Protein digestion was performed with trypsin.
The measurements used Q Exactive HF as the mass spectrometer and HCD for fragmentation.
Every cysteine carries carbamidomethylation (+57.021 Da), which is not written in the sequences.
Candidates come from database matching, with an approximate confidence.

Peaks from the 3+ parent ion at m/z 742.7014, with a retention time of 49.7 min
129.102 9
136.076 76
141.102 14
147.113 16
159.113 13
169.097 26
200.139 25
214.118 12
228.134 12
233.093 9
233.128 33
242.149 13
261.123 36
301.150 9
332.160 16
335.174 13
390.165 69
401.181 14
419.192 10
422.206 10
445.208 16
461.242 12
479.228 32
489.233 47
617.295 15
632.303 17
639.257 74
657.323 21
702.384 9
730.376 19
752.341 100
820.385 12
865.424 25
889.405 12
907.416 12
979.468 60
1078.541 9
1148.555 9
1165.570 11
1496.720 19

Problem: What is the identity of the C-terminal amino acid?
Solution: The residue is lysine (K).

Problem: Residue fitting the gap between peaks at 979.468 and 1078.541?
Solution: They sit 99.073 apart, and that matches valine (V) (residue mass 99.068).

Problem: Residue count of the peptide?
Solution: 21 residues long.

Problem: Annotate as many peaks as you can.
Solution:
129.102  y1-H2O
136.076  imm(Y)
141.102  internal PA-CO
147.113  y1
169.097  internal PA
200.139  internal NI-CO
214.118  internal VN
228.134  internal NI
242.149  b3
261.123  y2-NH3
301.150  internal SVN
332.160  internal PAY
335.174  y3
390.165  internal PYE
419.192  internal PAYS
422.206  y4
479.228  y5
489.233  internal PYEV
632.303  internal PAYSVN
639.257  y6
657.323  internal PYEVPA
702.384  a7
730.376  b7
752.341  y7
865.424  y8
979.468  y9
1078.541  y10
1148.555  b11
1165.570  y11
1496.720  y14

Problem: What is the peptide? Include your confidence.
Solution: AGIPYEVPAYSVNIICGSGMK
Assignment confidence: very strong, 99%

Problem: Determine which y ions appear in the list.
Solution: y1, y3, y4, y5, y6, y7, y8, y9, y10, y11 and y14.